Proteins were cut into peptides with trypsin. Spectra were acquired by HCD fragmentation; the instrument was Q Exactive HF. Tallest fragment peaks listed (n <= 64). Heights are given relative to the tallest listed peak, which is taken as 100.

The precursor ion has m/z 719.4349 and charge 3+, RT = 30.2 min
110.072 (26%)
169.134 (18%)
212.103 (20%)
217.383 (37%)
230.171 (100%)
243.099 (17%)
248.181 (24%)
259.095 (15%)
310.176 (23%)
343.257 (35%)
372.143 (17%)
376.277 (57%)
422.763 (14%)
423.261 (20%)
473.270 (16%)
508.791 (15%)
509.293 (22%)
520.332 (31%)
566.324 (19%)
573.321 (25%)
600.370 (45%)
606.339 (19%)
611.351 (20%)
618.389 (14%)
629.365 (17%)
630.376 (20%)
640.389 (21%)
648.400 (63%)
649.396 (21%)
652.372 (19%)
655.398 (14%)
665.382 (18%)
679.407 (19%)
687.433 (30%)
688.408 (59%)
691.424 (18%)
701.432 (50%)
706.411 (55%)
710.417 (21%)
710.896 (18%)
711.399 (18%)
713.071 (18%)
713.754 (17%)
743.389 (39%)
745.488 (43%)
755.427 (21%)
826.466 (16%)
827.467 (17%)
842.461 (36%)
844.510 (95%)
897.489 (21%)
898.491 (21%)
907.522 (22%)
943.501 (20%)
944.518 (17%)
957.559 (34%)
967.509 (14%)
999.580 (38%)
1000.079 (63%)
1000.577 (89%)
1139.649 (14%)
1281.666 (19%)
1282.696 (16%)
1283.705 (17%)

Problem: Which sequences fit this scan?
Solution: {"(tmt)-IFQHSK(tmt)PDLQQK(tmt)": "very high, 99%"}

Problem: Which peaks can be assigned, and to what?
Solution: 376.277 [y1] | 745.488 [y4] | 957.559 [y6] | 701.432 [y8(2+)] | 907.522 [y11(2+)] | 343.257 [b1] | 618.389 [b3] | 755.427 [b4] | 842.461 [b5] | 600.370 [b6(2+)] | 706.411 [b8(2+)] | 649.396 [y7-17(2+)] | 640.389 [b7-17(2+)] | 713.754 [prec-17(3+)] | 679.407 [int HSK(tmt)P] | 710.417 [int QHSK(tmt)] | 110.072 [imm(H)] | 230.171 [intact tag]